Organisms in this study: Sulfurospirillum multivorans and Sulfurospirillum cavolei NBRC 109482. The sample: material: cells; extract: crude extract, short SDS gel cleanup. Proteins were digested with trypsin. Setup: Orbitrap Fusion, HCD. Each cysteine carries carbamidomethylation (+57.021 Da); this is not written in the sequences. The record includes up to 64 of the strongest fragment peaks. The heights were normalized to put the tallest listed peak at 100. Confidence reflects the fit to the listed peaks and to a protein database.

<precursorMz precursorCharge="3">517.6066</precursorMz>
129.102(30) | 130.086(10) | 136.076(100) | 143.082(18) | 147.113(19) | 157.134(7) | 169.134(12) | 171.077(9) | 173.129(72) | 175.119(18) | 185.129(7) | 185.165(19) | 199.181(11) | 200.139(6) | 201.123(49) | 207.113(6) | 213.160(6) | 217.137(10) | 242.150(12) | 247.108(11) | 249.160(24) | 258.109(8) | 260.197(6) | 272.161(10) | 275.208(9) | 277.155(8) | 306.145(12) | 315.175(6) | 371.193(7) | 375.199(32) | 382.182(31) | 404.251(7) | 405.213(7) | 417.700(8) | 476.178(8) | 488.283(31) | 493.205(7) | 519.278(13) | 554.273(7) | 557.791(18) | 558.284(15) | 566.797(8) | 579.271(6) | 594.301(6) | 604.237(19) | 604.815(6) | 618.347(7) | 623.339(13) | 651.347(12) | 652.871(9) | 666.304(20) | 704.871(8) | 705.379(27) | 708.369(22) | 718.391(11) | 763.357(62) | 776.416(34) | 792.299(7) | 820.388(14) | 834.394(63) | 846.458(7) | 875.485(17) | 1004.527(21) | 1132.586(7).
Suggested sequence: AAYLQEVASVDEKK - 99%
Modified residues: none; Error: -0.5 ppm; Explained intensity: 36%; Protein's organism: Sulfurospirillum multivorans; Neutral mass: 1549.798 Da; Residues the ladder does not order: none
Peak annotations: 129.10 y1-H2O+ | 130.09 y1-NH3+ | 136.08 imm. Y | 143.08 b2+ | 147.11 y1+ | 275.21 y2+ | 306.15 b3+ | 371.19 internal-LQE | 404.25 y3+ | 405.21 internal-YLQ | 519.28 y4+ | 557.79 y10-H2O++ | 558.28 y10-NH3++ | 566.80 y10++ | 618.35 y5+ | 623.34 y11++ | 704.87 y12++ | 705.38 y6+ | 776.42 y7+ | 875.49 y8+ | 1004.53 y9+ | 1132.59 y10+
Probably co-isolated: TVAPSMWSR/2 at m/z 517.76, with 175.12 y1+ | 201.12 b2+ | 272.16 b3+ | 579.27 y4+ | 666.30 y5+ | 763.36 y6+ | 834.39 y7+